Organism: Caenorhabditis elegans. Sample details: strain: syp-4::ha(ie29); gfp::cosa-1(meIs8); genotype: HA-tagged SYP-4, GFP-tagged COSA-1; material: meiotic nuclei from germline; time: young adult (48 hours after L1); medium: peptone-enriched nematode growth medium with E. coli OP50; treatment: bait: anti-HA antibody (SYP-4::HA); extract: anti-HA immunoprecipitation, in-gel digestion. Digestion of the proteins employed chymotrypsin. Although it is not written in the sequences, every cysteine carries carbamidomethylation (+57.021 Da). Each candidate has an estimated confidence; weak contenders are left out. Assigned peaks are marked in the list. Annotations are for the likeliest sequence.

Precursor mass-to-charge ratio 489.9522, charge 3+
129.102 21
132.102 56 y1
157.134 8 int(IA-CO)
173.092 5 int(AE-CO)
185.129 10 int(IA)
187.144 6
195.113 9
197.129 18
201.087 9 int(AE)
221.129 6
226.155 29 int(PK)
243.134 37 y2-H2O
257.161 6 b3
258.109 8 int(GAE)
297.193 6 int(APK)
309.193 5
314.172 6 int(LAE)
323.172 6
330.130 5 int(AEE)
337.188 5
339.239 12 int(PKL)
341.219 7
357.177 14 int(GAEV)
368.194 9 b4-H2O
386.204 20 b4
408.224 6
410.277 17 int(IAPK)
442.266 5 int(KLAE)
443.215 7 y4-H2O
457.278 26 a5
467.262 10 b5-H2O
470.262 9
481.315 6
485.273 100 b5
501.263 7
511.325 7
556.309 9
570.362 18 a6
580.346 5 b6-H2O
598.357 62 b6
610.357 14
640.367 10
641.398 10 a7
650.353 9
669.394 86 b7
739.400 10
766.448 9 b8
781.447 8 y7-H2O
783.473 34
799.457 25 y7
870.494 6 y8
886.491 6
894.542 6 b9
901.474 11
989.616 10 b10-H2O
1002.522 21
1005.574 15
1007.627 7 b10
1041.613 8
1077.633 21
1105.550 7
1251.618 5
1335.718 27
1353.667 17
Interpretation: KGAEVIAPKLAEEL (99%)
Formula: C66H114N16O21; Mass error: +0.2 ppm; Backbone bonds with an ion: 9 of 13; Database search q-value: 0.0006; Order not fixed by the main ion series: K1-A3, A11-E13